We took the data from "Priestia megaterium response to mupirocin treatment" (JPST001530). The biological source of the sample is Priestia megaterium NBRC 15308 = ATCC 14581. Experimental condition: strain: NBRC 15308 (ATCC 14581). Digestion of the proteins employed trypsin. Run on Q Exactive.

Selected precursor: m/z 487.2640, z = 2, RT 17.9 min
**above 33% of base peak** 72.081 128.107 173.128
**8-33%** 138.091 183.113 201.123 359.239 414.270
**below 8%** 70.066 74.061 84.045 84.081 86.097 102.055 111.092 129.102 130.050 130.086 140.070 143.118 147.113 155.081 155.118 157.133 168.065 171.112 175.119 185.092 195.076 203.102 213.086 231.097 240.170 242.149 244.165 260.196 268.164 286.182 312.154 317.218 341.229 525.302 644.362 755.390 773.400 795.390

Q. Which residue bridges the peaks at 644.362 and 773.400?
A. The interval measures 129.038 and matches glutamate (E), residue mass 129.043.

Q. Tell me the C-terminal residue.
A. Lysine (K).

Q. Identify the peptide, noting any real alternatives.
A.
* VTETEPGIK: very strong

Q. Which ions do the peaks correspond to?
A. 72.081: imm(V); 173.128: a2; 414.270: y4; 201.123: b2; 183.113: b2-H2O; 203.102: int TE-CO; 84.081: imm(K-NH3); 147.113: y1; 74.061: imm(T); 129.102: y1-H2O; 102.055: imm(E); 155.081: int PG; 130.086: y1-NH3; 268.164: int PGI; 231.097: int TE; 86.097: imm(L/I); 213.086: int TE-H2O; 644.362: y6; 70.066: imm(P); 84.045: imm(E-H2O); 317.218: y3; 773.400: y7; 143.118: int GI-CO; 171.112: int GI; 525.302: y5-H2O; 260.196: y2; 755.390: y7-H2O; 312.154: b3-H2O

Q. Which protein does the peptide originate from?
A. Elongation factor P (efp, A0A0B6AJ38), residues 133 to 141.

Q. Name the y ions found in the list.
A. y1, y2, y3, y4, y6 and y7.

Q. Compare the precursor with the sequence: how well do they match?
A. The calculated m/z comes out at 487.2637, for an error of +0.7 ppm.

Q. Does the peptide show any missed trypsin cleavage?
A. No, none.